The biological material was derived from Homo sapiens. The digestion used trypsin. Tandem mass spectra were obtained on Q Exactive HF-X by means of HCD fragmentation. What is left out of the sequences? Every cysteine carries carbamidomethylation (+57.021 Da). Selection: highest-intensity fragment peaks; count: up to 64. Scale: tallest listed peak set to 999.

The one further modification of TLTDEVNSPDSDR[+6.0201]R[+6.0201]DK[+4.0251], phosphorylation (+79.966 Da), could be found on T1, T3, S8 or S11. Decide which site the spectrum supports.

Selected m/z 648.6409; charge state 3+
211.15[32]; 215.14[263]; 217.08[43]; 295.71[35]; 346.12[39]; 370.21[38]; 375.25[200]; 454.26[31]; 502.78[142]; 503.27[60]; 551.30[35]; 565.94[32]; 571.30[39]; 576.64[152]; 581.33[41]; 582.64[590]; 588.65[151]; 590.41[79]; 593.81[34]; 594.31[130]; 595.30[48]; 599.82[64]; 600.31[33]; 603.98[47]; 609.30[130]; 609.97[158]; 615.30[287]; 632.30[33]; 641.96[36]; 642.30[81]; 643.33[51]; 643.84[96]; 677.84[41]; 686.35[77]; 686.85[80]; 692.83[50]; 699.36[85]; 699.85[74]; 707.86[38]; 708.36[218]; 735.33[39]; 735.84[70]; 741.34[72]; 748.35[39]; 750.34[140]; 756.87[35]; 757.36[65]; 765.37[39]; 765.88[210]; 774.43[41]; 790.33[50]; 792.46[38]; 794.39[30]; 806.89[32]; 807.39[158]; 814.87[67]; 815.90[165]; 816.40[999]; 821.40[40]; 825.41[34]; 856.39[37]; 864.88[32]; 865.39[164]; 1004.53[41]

For y8++ at 502.78, y6 at 792.46 and y8 at 1004.53, S8 gives a match and placement on S11 gives none. The assignment to S8 agrees with y11++ at 692.83 and y13++ at 814.87, while the assignment to T3 does not. A modification at S8 accounts for b2 at 215.14, y13++ at 814.87 and y14++ at 865.39, whereas one at T1 does not. It sits on S8: TLTDEVNS[+79.9663]PDSDR[+6.0201]R[+6.0201]DK[+4.0251].

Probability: 99%
Assigned peaks: y4 at 590.41; y4++ at 295.71; y6 at 792.46; y8 at 1004.53; y8++ at 502.78; y11++ at 692.83; y13++ at 814.87; y14++ at 865.39; b2 at 215.14; y10-H3PO4++ at 594.31; y11-H3PO4++ at 643.84; y12-H3PO4++ at 708.36; y12-H2O++ at 748.35; y13-H3PO4++ at 765.88; y14-H3PO4++ at 816.40; y14-H2O++ at 856.39; internal-TD at 217.08; internal-TDE at 346.12